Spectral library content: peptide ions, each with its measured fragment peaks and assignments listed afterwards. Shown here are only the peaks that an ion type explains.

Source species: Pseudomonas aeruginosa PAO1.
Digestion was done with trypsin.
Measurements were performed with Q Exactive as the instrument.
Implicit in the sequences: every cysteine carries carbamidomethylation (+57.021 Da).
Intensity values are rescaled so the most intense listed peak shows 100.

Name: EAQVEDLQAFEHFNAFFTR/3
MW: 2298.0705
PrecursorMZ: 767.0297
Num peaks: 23
173.092 14 a2
175.119 22 y1
183.076 40 b2-H2O
200.103 50 int. AQ
201.086 22 b2
201.124 11 int. VE-CO
229.118 17 int. VE
245.077 11 int. ED
311.134 100 b3-H2O
329.147 47 b3
344.146 15 int. VED
511.754 18 y8-NH3^2+
520.256 19 y8^2+
570.300 16 y4
755.374 19 y6
871.918 22 y14^2+
902.448 45 y7
936.445 48 y15^2+
985.977 21 y16^2+
1022.490 51 y8-NH3
1039.512 26 y8
1168.547 27 y9
1386.664 48 y11
How sure: 99%

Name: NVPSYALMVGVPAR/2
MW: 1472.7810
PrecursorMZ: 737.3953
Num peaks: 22
157.097 7 int. VG
167.081 5 int. PS-H2O
169.097 9 int. PA
175.119 19 y1
185.092 9 int. PS
186.123 72 a2
214.118 8 b2
326.184 16 y3-NH3
330.144 14 int. PSY-H2O
343.208 38 y3
348.156 23 int. PSY
348.194 5 int. YAL
419.193 26 int. PSYA
499.297 48 y5
532.279 16 int. PSYAL
598.366 35 y6
729.407 48 y7
842.492 34 y8
913.529 38 y9
1076.595 8 y10
1163.622 18 y11
1260.676 100 y12
How sure: 99%

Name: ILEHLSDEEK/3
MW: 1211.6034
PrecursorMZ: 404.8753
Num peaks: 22
199.180 26 a2
258.144 48 y2-H2O
276.155 41 y2
304.129 44 y5^2+
332.109 9 int. SDE
338.182 4 int. HLS
362.181 32 int. LEH-H2O
380.192 77 int. LEH
387.186 36 y3-H2O
429.203 100 y7^2+
453.210 16 int. HLSD
461.151 5 int. SDEE
465.281 11 a4
484.718 26 y8-H2O^2+
493.282 17 b4
493.725 22 y8^2+
520.225 15 y4
607.253 81 y5
702.322 5 y6-H2O
720.340 77 y6
857.398 37 y7
986.443 4 y8
How sure: 99%

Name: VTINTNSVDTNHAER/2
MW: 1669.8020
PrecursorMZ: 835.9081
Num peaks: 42
173.129 20 a2
175.119 34 y1
183.113 32 b2-H2O
187.144 23 int. TI-CO
188.103 5 int. NT-CO
198.088 5 int. NT-H2O
200.139 5 int. IN-CO
201.123 53 b2
215.139 8 int. TI
216.098 29 int. NT
228.134 25 int. IN
296.197 43 b3-H2O
304.161 16 y2
329.182 22 int. TIN
375.200 32 y3
428.252 6 b4
512.257 31 y4
529.297 7 b5
613.780 13 y11-NH3^2+
622.286 15 y11^2+
626.302 27 y5
670.302 7 y12-H2O^2+
670.799 25 y12-NH3^2+
679.308 20 y12^2+
727.344 97 y6
735.852 15 y13^2+
777.862 6 y14-NH3^2+
824.359 5 y7-H2O
827.398 5 prec-NH3^2+
827.894 6 prec-NH3^2+ M+1
842.376 100 y7
941.437 54 y8
1010.470 8 y9-H2O
1028.471 80 y9
1125.494 18 y10-NH3
1142.520 86 y10
1226.540 20 y11-NH3
1243.559 68 y11
1339.600 6 y12-H2O
1340.585 33 y12-NH3
1357.608 88 y12
1470.699 24 y13
How sure: 99%

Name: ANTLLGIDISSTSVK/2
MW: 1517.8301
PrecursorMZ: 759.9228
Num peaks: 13
186.086 12 b2
187.143 7 int. TL-CO
197.128 13 int. TL-H2O
215.137 8 int. TL
216.097 10 int. NT
269.124 44 b3-H2O
287.133 59 b3
333.214 10 y3
382.208 33 b4-H2O
608.321 15 y6
836.438 17 y8
1006.536 100 y10
1119.628 62 y11
How sure: 99%

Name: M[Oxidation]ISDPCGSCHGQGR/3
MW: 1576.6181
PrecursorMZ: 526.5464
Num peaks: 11
175.119 9 y1
230.097 8 int. PC-CO
233.132 64 a2
258.090 9 int. PC
360.200 8 y3
417.223 43 y4
509.702 28 y9^2+
554.279 23 y5
558.229 100 y10^2+
858.364 36 y8
1018.392 10 y9
How sure: 99%